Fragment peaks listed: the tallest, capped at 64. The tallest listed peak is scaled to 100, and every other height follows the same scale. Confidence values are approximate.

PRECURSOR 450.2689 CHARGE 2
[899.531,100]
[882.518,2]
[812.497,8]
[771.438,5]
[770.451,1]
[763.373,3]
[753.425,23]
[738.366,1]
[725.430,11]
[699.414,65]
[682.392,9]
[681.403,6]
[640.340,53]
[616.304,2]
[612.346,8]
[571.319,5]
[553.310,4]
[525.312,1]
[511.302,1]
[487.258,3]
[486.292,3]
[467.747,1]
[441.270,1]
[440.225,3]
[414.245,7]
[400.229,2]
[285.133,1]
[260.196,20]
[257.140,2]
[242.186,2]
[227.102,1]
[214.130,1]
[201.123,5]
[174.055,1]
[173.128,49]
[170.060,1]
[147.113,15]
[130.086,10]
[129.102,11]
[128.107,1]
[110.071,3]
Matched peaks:
129.102,y1-H2O
130.086,y1-NH3
147.113,y1
173.128,a2
201.123,b2
214.130,internal-GR
227.102,internal-PE
242.186,y2-H2O
260.196,y2
414.245,b4
440.225,internal-GRPE
486.292,y4
511.302,b5
612.346,a6
640.340,b6
681.403,y6-H2O
682.392,y6-NH3
699.414,y6
725.430,a7
753.425,b7
812.497,y7
899.531,p
What it could be:
#1 SIGRPELK: 99%
Modifications: none
Theoretical neutral mass: 898.5236 Da
Mass error: -0.4 ppm
Bonds covered: 6 of 7
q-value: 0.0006

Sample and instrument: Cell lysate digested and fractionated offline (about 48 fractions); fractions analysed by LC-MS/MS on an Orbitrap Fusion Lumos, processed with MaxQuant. The proteins had been digested by trypsin. Instrument used: Orbitrap Fusion Lumos.